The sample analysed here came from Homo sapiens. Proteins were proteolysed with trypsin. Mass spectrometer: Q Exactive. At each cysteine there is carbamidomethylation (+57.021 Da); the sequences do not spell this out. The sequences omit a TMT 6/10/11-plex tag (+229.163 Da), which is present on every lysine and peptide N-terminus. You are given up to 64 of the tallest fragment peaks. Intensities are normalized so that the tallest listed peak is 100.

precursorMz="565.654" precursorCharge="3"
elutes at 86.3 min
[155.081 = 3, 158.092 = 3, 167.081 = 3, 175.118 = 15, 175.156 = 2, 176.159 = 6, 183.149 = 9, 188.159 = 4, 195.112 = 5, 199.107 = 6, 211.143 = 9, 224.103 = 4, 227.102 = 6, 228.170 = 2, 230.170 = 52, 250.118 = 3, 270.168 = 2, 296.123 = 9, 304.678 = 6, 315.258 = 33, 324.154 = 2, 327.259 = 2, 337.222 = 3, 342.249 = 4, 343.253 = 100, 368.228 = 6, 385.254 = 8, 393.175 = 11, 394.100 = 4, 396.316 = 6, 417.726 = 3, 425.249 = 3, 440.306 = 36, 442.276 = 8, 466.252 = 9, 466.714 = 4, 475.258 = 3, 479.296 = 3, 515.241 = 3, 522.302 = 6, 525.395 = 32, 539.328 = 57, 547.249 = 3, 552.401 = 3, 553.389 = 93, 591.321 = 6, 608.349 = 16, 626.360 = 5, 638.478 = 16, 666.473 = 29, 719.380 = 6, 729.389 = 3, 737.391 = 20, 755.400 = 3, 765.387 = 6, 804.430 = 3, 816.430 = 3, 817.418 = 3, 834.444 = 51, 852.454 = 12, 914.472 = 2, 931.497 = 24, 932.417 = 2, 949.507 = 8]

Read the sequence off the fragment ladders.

Taking the precursor at m/z 565.654 with its charge of 3+, we get a neutral mass of 1693.940 Da.

y ions: C-terminus first, starting mass water plus a proton (19.018):
y1 175.118: +156.100 = R
y3 385.254: +210.136 = a mass that would fit L/I + P
y4 442.276: +57.022 = G
y5 539.328: +97.052 = P
y ion 932.417: +393.089 = an unassigned stretch
From the last y ion to the whole peptide (MH+): 762.53 = an unassigned stretch

b ions read from the N-terminal end; the starting point is a proton (1.007):
b1 343.253: +342.246 = L/I with the terminal +229.16
b2 440.306: +97.053 = P
b3 553.389: +113.083 = L/I
b4 666.473: +113.084 = L/I

From b 666.473, y 932.417 and the neutral mass: 97.06 = P

These steps get as far as LPLLP[393.089]PG[210.136]R, leaving the gaps open. L is written for L/I.

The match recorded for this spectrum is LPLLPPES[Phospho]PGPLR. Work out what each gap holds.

- PES[Phospho]: calculated 393.094, observed 393.089
- PL: calculated 210.137, observed 210.136
Its calculated mass is 1693.937 Da, and the precursor gives 1693.940.

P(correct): 99%
Ions assigned: 155.08: int(PG) | 158.09: y1-NH3 | 175.12: y1 | 183.15: int(PL-CO) | 195.11: int(PP) | 199.11: int(PE-CO) | 211.14: int(PL) | 227.10: int(PE) | 230.17: intact tag | 270.17: y5 2+ | 304.68: y6-H3PO4 2+ | 315.26: a1 | 324.15: int(PPE) | 343.25: b1 | 368.23: y3-NH3 | 385.25: y3 | 394.10: int(PES[Phospho]) | 417.73: y8-H3PO4 2+ | 425.25: y4-NH3 | 440.31: b2 | 442.28: y4 | 466.25: y9-H3PO4 2+ | 466.71: y8 2+ | 515.24: y9 2+ | 522.30: y5-NH3 | 525.40: a3 | 539.33: y5 | 553.39: b3 | 608.35: y6-H3PO4 | 638.48: a4 | 666.47: b4 | 737.39: y7-H3PO4 | 834.44: y8-H3PO4 | 931.50: y9-H3PO4 | 932.42: y8